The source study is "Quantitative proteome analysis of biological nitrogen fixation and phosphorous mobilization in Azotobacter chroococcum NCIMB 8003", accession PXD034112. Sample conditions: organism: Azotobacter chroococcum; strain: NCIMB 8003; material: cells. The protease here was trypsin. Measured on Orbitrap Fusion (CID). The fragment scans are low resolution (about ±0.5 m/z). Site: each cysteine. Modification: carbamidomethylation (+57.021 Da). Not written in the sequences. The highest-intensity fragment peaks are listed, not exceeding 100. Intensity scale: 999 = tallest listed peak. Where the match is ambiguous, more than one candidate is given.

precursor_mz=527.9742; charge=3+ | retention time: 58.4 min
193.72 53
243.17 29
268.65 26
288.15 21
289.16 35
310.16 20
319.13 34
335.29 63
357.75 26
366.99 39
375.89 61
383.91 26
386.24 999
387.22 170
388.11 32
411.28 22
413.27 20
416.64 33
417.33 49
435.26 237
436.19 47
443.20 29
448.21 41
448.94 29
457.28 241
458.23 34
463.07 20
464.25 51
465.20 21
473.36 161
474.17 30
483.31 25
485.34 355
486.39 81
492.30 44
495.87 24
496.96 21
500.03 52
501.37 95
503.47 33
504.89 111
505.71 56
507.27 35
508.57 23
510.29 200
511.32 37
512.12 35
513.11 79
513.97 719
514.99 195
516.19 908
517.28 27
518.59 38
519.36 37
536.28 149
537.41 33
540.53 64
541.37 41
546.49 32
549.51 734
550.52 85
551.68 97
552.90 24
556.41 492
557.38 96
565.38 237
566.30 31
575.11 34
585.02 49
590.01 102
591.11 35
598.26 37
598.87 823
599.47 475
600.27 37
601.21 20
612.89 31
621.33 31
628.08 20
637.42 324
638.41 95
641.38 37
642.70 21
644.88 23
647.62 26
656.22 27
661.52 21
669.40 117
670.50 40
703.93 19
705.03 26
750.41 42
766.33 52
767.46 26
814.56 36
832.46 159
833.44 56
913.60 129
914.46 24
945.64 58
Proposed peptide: QVRPGDLFLAVPGGR (0.99)
Modified residues: none
Theoretical neutral mass: 1580.8787 Da
Mass error: +13.9 ppm
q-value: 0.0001
Neutral mass: 1580.901 Da
Order not fixed by the main ion series: Q1-P4, G5-F8, G13-R15
Fragment ions:
289.16: y3
386.24: y4
485.34: y5
556.41: y6
669.40: y7
335.29: y7 2+
551.68: y11 2+
913.60: b8
457.28: b8 2+
513.97: b9 2+
549.51: b10 2+
598.87: b11 2+
504.89: b9-H2O 2+
590.01: b11-H2O 2+
387.22: y4 isotope
486.39: y5 isotope
557.38: y6 isotope
670.50: y7 isotope
914.46: b8 isotope